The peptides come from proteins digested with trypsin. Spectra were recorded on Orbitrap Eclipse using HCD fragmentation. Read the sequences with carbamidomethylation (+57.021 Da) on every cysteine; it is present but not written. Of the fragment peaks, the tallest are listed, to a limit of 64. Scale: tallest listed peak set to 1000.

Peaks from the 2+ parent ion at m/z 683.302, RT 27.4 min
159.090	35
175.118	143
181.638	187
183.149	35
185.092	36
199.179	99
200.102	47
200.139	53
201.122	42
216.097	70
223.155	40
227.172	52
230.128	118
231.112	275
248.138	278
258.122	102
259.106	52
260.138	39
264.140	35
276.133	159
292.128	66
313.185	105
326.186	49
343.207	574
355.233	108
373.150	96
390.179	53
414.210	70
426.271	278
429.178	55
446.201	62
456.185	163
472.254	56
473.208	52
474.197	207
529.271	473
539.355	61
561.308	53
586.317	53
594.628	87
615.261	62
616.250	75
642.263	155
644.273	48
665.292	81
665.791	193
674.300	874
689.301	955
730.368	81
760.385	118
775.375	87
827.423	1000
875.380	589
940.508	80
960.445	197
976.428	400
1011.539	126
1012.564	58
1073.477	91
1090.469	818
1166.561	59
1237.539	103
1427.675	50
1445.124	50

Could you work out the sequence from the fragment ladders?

Precursor record: m/z 683.302 | charge 2+ | neutral mass 1364.589 Da.

Take water plus a proton (19.018) as the start and read the y series from the C-terminus:
y1 175.118: +156.100 = R
y3 343.207: +168.089 = perhaps A + P (order unknown)
y4 472.254: +129.047 = E
y5 529.271: +57.017 = G
y6 689.301: +160.030 = C(+57.02)
y7 875.380: +186.079 = W
y8 976.428: +101.048 = T
y9 1090.469: +114.041 = N
y10 1237.539: +147.070 = F
Interval from the last y ion to the full peptide (MH+): 128.06 = Q

Series: b; read from: N-terminus; start: a proton (1.007):
b2 276.133: +275.126 = perhaps F + Q, or K + M(+15.99) (order unknown)
b3 390.179: +114.046 = N

From these steps alone: QFNTWCGE[168.089]R.

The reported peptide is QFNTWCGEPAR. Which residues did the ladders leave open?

168.089 = PA (calculated 168.090)
Total: 1364.593 Da calculated, 1364.589 Da from the precursor.

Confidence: almost certain, 99%
Assigned peaks: 159.09 = imm W; 175.12 = y1; 216.10 = int NT; 248.14 = a2; 258.12 = b2-H2O; 259.11 = b2-NH3; 276.13 = b2; 343.21 = y3; 373.15 = b3-NH3; 390.18 = b3; 472.25 = y4; 473.21 = b4-H2O; 474.20 = b4-NH3; 529.27 = y5; 674.30 = prec-H2O 2+; 689.30 = y6; 875.38 = y7; 976.43 = y8; 1090.47 = y9; 1237.54 = y10